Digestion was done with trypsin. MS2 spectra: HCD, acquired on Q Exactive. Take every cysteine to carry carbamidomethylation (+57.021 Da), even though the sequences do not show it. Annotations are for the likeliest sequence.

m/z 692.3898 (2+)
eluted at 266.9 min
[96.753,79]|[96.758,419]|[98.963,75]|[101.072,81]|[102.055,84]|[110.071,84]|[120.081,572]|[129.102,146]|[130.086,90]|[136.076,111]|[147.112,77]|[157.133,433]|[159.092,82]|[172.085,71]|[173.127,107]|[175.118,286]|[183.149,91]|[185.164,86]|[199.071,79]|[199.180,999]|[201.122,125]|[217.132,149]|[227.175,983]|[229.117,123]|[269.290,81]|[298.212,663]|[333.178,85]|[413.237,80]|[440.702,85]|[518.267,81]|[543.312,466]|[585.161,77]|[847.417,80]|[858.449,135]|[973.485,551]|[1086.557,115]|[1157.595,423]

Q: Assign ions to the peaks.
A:
- y1-H2O, 129.102
- y1-NH3, 130.086
- y1, 147.112
- internal-VT-CO, 173.127
- a2, 199.180
- internal-VT, 201.122
- b2, 227.175
- internal-ID, 229.117
- b3, 298.212
- y3, 333.178
- internal-LAID, 413.237
- y5, 543.312
- y8, 858.449
- y9, 973.485
- y10, 1086.557
- y11, 1157.595

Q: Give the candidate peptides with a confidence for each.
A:
#1 ILAIDVTDPLADK, 99%

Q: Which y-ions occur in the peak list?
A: y1, y3, y5, y8, y9, y10 and y11.

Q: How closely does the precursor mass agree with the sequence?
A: Using the theoretical m/z of 692.3901, one obtains an error of -0.5 ppm.